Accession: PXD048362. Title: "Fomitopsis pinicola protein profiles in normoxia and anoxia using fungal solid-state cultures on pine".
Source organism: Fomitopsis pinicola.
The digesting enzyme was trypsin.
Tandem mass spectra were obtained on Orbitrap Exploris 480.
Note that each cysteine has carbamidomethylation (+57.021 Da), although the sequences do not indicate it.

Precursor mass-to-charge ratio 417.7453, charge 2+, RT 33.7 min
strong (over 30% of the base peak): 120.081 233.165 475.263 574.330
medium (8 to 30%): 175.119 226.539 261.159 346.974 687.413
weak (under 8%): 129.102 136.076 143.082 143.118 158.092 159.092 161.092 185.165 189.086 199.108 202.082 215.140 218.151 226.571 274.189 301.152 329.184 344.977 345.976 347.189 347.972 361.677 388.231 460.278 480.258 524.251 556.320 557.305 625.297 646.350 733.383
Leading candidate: FLVSNVR
Estimated confidence: almost certain
Not ruled out: n/a
Modified residues: none
Molecular formula: C38H63N11O10
Theoretical neutral mass: 833.4759 Da
Mass error: +0.1 ppm
Intensity explained: 75%
Bond coverage: 6 of 6
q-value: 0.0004
Source protein: 60S ribosomal protein L32 (DAEQUDRAFT_719846, A0A165UBC3)
Location: 71-77
Measured neutral mass: 833.476 Da
Peaks accounted for: 120.081 -> imm. F, 158.092 -> y1-NH3, 175.119 -> y1, 202.082 -> int SN, 233.165 -> a2, 261.159 -> b2, 274.189 -> y2, 301.152 -> int VSN, 388.231 -> y3, 475.263 -> y4, 556.320 -> y5-H2O, 557.305 -> y5-NH3, 574.330 -> y5, 687.413 -> y6